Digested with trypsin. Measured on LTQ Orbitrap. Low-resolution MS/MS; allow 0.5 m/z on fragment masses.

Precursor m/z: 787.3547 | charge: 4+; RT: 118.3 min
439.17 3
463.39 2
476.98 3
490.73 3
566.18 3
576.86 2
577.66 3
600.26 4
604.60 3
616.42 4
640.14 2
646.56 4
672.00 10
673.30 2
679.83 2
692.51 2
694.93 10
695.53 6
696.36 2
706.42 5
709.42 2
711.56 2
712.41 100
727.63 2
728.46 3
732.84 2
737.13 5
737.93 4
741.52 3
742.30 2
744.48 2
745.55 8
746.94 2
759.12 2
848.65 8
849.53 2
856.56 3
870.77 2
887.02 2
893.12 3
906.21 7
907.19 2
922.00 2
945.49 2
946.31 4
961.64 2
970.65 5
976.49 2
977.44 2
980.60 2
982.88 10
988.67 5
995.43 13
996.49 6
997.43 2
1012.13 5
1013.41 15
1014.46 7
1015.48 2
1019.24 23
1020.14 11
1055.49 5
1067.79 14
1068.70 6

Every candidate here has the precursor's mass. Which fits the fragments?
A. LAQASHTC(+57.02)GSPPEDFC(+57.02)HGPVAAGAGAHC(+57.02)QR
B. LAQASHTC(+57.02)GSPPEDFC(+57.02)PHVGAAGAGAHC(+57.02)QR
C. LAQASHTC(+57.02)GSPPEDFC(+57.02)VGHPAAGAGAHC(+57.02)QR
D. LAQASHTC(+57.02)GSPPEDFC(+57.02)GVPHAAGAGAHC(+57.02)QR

The answer is B. Matched b and y ions per candidate: 22 for A, 25 for B, 22 for C and 22 for D.

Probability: 99%
Assigned peaks: 600.26 -> y4 | 694.93 -> y14²⁺ | 712.41 -> y20³⁺ | 728.46 -> y6 | 970.65 -> y18²⁺ | 995.43 -> b10-H2O | 1013.41 -> b10 | 1014.46 -> b10 M+1 | 1019.24 -> y19²⁺ | 1055.49 -> y11 | 1067.79 -> y20²⁺